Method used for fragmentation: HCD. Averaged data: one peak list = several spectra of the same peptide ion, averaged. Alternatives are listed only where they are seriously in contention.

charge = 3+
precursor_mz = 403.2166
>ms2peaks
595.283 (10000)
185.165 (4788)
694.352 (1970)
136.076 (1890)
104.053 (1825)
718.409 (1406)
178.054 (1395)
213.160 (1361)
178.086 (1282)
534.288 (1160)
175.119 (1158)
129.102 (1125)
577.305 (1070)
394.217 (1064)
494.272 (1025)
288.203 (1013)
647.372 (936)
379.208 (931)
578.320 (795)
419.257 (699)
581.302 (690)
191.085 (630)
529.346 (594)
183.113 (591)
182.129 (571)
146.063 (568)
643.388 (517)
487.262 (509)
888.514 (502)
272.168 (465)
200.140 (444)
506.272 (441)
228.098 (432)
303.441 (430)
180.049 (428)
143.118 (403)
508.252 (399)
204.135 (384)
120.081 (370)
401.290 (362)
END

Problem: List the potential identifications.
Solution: MSTGLALDSKGK
Estimated confidence: firm, 99%

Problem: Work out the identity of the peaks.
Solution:
104.053	immonium M
129.102	y1-H2O
191.085	a2
204.135	y2
419.257	y4
534.288	y5
647.372	y6
718.409	y7
888.514	y9

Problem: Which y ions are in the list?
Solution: y2, y4, y5, y6, y7 and y9.

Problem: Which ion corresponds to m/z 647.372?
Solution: m/z 647.372 represents y6, namely the last 6 residues (LDSKGK), charge 1+.